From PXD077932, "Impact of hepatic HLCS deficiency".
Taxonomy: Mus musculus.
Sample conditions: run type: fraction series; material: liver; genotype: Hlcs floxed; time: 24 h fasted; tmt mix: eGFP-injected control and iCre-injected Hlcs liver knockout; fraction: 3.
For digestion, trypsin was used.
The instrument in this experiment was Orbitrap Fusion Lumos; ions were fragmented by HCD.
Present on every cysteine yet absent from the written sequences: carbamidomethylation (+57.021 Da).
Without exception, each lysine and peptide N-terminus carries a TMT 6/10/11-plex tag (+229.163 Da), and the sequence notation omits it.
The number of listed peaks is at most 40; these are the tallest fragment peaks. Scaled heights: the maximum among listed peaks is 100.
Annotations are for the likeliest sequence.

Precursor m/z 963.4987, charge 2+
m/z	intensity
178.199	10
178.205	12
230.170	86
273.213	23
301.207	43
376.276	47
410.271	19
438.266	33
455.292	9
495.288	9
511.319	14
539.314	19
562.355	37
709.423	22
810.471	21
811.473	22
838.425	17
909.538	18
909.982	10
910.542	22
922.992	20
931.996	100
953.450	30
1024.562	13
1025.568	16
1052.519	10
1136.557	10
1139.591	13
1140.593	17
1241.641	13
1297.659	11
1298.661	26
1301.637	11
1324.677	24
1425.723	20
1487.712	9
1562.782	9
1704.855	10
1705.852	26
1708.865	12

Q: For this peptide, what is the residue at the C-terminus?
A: Lysine, symbol K.

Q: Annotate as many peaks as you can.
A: [(230.170, "intact tag"), (273.213, "a1"), (301.207, "b1"), (376.276, "y1"), (410.271, "a2"), (438.266, "b2"), (511.319, "a3"), (539.314, "b3"), (562.355, "y2"), (709.423, "y3"), (810.471, "y4"), (811.473, "y4 M+1"), (838.425, "b6-CH4SO"), (909.538, "y5"), (953.450, "b7-CH4SO"), (1024.562, "y6"), (1025.568, "y6 M+1"), (1052.519, "b8-CH4SO"), (1139.591, "y7"), (1140.593, "y7 M+1")]

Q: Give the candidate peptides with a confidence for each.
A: AHTM[+15.9949]TDDVTFWK [confident, 99%]